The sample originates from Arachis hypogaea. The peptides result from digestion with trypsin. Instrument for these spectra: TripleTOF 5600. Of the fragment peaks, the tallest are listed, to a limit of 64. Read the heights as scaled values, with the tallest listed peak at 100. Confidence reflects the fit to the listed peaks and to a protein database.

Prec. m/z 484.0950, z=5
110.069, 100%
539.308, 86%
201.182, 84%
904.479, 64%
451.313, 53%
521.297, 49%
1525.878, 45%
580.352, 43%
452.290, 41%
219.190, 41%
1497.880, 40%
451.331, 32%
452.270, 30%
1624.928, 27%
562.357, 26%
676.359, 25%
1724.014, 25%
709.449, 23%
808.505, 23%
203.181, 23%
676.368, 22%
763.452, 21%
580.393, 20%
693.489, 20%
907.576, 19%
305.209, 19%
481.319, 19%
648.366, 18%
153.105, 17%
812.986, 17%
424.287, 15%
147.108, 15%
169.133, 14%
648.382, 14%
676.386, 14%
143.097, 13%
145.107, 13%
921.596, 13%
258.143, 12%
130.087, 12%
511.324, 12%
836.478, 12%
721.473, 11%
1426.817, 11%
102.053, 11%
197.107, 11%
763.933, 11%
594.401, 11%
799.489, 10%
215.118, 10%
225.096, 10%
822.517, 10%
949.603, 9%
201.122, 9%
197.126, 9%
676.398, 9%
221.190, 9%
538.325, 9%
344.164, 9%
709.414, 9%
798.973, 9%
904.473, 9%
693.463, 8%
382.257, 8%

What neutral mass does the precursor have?
Take the m/z, subtract 1.00728, multiply what remains by 5, and you get 2415.439 Da.

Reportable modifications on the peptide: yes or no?
Yes, it is modified: an iTRAQ 8-plex tag on the N-terminus and an iTRAQ 8-plex tag on K16.

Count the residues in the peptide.
Residue count: 16.

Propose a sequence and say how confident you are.
[+304.2054]-FSHLDLVGRPVVVLEK[+304.2054], probability 99%

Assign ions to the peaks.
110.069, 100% Imm-H
539.308, 86% b(2)+
201.182, 84% ?
904.479, 64% b(5)+
451.313, 53% y(1)+
521.297, 49% b(2)-H2O+
1525.878, 45% b(11)+
580.352, 43% y(2)+
452.290, 41% b(1)+
219.190, 41% ?
1497.880, 40% a(11)+
451.331, 32% ?
452.270, 30% ?
1624.928, 27% b(12)+
562.357, 26% y(2)-H2O+
676.359, 25% ?
1724.014, 25% b(13)+
709.449, 23% ?
808.505, 23% ?
203.181, 23% ?
676.368, 22% b(3)+
763.452, 21% b(11)++
580.393, 20% ?
693.489, 20% ?
907.576, 19% ?
305.209, 19% tag ion
481.319, 19% ?
648.366, 18% ?
153.105, 17% ?
812.986, 17% b(12)++
424.287, 15% a(1)+
147.108, 15% ?
169.133, 14% internal-PV-CO
648.382, 14% a(3)+
676.386, 14% ?
143.097, 13% ?
145.107, 13% ?
921.596, 13% ?
258.143, 12% ?
130.087, 12% ?
511.324, 12% a(2)+
836.478, 12% ?
721.473, 11% ?
1426.817, 11% b(10)+
102.053, 11% ?
197.107, 11% ?
763.933, 11% ?
594.401, 11% ?
799.489, 10% ?
215.118, 10% ?
225.096, 10% internal-SH
822.517, 10% ?
949.603, 9% ?
201.122, 9% ?
197.126, 9% internal-PV
676.398, 9% ?
221.190, 9% ?
538.325, 9% ?
344.164, 9% ?
709.414, 9% ?
798.973, 9% ?
904.473, 9% ?
693.463, 8% ?
382.257, 8% ?

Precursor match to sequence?
The calculated m/z is 484.0965, so the error is -3.2 ppm.

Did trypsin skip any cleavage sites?
Count: 0.

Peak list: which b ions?
b1, b2, b3, b5, b10, b11, b12 and b13.

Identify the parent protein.
Dolichyl-diphosphooligosaccharide--protein glycosyltransferase subunit 1 (Ahy_A07g034914, A0A445CDB6), residues 409 to 424 (shared; other genes: 1).